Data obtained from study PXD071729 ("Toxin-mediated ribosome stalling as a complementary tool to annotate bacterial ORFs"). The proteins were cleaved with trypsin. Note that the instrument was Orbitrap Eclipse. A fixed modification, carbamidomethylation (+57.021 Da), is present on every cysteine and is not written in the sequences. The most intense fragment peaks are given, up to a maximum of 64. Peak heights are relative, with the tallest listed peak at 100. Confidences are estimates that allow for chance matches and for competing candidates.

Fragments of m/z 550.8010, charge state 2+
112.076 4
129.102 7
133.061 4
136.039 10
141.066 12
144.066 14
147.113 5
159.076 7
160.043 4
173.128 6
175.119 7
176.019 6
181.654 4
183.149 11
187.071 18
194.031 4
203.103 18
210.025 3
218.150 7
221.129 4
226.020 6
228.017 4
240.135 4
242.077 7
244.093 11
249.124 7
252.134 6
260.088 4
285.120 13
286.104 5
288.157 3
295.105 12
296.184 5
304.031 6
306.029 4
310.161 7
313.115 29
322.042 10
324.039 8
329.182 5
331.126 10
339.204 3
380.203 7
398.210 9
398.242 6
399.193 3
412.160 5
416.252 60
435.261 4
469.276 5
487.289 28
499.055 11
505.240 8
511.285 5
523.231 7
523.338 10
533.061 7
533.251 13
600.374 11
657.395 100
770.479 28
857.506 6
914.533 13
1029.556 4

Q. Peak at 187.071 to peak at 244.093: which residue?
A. Taking the difference yields 57.022, in agreement with glycine (G), residue mass 57.021.

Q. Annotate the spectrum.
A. 147.11 y1 +K; 218.15 y2 +A; 416.25 y4 +PT; 487.29 y5 +A; 600.37 y6 +L; 657.40 y7 +G; 770.48 y8 +I; 857.51 y9 +S; 914.53 y10 +G; 1029.56 y11 +D; 187.07 b2 +AD; 244.09 b3 +G; 331.13 b4 +S; 129.10 y1-H2O; 398.24 y4-H2O; 469.28 y5-H2O; 313.12 b4-H2O; 159.08 a2; 242.08 int DGS-H2O; 260.09 int DGS; 339.20 int GLAP

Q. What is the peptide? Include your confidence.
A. ADGSIGLAPTAK
Estimated probability: 99%

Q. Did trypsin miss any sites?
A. None were missed.